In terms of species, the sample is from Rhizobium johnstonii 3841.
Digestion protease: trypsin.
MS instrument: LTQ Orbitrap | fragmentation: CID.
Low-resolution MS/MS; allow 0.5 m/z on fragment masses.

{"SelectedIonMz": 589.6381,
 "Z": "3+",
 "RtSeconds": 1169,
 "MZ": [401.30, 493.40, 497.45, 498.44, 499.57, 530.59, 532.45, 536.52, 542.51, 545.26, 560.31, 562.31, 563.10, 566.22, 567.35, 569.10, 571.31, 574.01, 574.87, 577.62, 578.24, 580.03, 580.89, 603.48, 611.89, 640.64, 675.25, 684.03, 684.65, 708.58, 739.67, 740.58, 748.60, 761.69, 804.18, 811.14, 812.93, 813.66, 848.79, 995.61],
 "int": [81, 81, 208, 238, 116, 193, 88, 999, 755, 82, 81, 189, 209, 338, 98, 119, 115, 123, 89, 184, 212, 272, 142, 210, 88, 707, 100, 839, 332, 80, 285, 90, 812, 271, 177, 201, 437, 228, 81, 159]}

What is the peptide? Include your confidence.
AAEESGVKPASHASQAVK
Probability correct: 0.99

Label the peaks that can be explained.
y5 (532.45); y6 +A (603.48); y10 (995.61); y10++ (498.44); y11++ +K (562.31); y12++ +V (611.89); y13++ +G (640.64); y14++ +S (684.03); y15++ +E (748.60); y16++ +E (812.93); y16+++ (542.51); y17++ +A (848.79); y17+++ (566.22); b4 (401.30); b6 +SG (545.26); b16++ (761.69); b17++ +V (811.14); b12-H2O++ (574.01)